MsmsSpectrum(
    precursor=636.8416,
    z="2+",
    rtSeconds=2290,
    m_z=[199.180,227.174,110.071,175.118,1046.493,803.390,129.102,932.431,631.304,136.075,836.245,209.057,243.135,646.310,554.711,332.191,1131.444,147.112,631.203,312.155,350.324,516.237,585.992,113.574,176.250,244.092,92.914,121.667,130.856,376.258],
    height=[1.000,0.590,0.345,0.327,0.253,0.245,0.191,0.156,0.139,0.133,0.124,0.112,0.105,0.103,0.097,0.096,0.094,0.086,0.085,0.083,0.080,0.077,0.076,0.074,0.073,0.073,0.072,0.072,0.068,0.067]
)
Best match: ILADTLDQANAK
Probability correct: 90%
Molecular formula: C54H93N15O20
Theoretical neutral mass: 1271.6721 Da
Mass error: -2.7 ppm
Matched intensity: 42%
Backbone bonds with an ion: 4 of 11
From protein: Isocitrate dehydrogenase [NADP] (idh, A0A0K2G8E9)
Position in protein: 629-640
Species: Nitrospira moscoviensis
Precursor neutral mass: 1271.669 Da
Order not fixed by the main ion series: A3-L6, D7-A9, N10-A11
Explained peaks: 129.102 = y1-H2O; 147.112 = y1; 199.180 = a2; 227.174 = b2; 244.092 = int DQ; 332.191 = y3; 646.310 = y6

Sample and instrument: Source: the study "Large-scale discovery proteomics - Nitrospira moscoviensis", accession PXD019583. Sample source (organism): Nitrospira moscoviensis. Sample details: run type: fraction series; strain: M-1; genome: NZ_CP011801.1; material: cells; medium: NOB mineral salts medium with nitrite; setting: membrane bioreactor, steady state; extract: soluble protein fraction, high pH reversed-phase fractionated; fraction: high pH fraction 8. Digest: trypsin. What were the spectra measured on? Q Exactive.